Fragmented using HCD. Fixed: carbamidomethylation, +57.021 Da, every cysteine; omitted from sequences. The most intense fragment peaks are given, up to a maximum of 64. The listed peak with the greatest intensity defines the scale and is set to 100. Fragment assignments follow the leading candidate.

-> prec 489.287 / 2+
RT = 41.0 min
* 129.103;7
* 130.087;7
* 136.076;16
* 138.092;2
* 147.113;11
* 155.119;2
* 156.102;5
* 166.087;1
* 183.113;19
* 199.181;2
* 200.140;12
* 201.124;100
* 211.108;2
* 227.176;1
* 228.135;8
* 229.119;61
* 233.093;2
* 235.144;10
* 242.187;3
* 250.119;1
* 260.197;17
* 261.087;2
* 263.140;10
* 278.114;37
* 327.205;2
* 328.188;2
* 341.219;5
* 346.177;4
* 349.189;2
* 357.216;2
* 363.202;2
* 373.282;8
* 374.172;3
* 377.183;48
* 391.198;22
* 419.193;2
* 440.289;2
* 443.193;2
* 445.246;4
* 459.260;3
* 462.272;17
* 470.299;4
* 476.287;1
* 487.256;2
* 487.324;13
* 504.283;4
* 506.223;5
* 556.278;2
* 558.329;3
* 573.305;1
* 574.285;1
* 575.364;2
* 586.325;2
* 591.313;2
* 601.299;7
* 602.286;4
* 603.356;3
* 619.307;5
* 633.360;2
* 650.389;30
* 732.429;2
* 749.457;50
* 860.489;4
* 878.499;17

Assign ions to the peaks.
{"y1": 147.113, "y2": 260.197, "y3": 373.282, "y4": 487.324, "y5": 650.389, "y6": 749.457, "y7": 878.499, "b2": 229.119, "b3": 328.188, "y1-H2O": 129.103, "y1-NH3": 130.087, "y2-H2O": 242.187, "y4-NH3": 470.299, "y5-NH3": 633.360, "y6-NH3": 732.429, "y7-H2O": 860.489, "b2-H2O": 211.108, "a2": 201.124, "II-CO internal": 199.181, "NI-CO internal": 200.140, "II internal": 227.176, "NI internal": 228.135, "VY-CO internal": 235.144, "YN-CO internal": 250.119, "VY internal": 263.140, "YN internal": 278.114, "NII internal": 341.219, "VYN internal": 377.183, "YNI internal": 391.198, "YNII internal": 504.283, "EVYN internal": 506.223, "Imm-Y": 136.076}

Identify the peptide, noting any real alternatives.
VEVYNIIK
Confidence: 99%
Runners-up: -

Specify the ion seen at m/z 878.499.
At m/z 878.499 the ion is y7, which denotes the last 7 residues (EVYNIIK), charge 1+.